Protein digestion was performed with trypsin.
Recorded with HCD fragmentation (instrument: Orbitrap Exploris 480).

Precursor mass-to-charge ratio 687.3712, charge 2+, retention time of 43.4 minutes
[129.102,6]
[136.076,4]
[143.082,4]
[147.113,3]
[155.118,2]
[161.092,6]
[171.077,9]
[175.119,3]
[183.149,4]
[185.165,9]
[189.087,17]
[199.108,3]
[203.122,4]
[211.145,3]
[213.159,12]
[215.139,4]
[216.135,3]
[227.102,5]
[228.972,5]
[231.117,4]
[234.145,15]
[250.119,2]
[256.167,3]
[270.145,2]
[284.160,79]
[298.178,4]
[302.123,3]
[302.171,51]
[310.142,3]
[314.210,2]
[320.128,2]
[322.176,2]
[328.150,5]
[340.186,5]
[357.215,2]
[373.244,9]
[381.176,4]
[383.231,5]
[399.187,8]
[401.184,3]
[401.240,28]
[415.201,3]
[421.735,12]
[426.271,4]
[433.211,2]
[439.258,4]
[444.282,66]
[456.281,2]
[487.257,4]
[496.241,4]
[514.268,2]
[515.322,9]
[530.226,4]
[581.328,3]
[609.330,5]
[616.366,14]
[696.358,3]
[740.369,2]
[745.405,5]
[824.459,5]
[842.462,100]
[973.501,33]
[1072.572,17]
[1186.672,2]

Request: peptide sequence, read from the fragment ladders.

From precursor m/z 687.3712 and charge 2+, the neutral mass comes to 1372.728 Da.

The y series goes from the C-terminus, and its starting value is water plus a proton (19.018):
y1 147.113: +128.095 = K
y2 234.145: +87.032 = S
y4 444.282: +210.137 = possibly L/I + P (order not shown)
y5 515.322: +71.040 = A
y6 616.366: +101.044 = T
y7 745.405: +129.039 = E
y8 842.462: +97.057 = P
y9 973.501: +131.039 = M
y10 1072.572: +99.071 = V
The last y ion falls 301.16 short of MH+, which corresponds to residues not identified by this step

b ions read from the N-terminal end; the starting point is a proton (1.007):
b2 189.087: +188.080 = possibly G + M, or S + T (order not shown)
b3 302.171: +113.084 = L/I
b4 401.240: +99.069 = V

Sequence with mass gaps: <188.080>LVMPETA<210.137>SK. I and L are not distinguished.

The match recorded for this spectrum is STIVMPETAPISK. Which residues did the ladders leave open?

ST weighs 188.080, for the gap of 188.080.
PI weighs 210.137, for the gap of 210.137.
Calculated mass 1372.727 Da; observed 1372.728 Da.

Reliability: 0.99
Identified fragments: {"129.10": "y_1-H2O", "147.11": "y_1", "161.09": "a_2", "171.08": "b_2-H2O", "183.15": "int. PI-CO", "185.17": "int. IV-CO", "189.09": "b_2", "199.11": "int. PE-CO", "203.12": "int. VM-CO", "211.15": "int. PI", "213.16": "int. IV", "215.14": "int. TI", "216.14": "y_2-H2O", "227.10": "int. PE", "231.12": "int. VM", "234.15": "y_2", "270.15": "int. TAP", "284.16": "b_3-H2O", "298.18": "int. PIS", "302.17": "b_3", "310.14": "int. PET-H2O", "314.21": "int. TIV", "328.15": "int. PET", "373.24": "a_4", "383.23": "b_4-H2O", "399.19": "int. PETA", "401.24": "b_4", "421.74": "y_8^2", "426.27": "y_4-H2O", "444.28": "y_4", "487.26": "y_9^2", "496.24": "int. PETAP", "514.27": "b_5-H2O", "515.32": "y_5", "616.37": "y_6", "740.37": "b_7-H2O", "745.41": "y_7", "824.46": "y_8-H2O", "842.46": "y_8", "973.50": "y_9", "1072.57": "y_10"}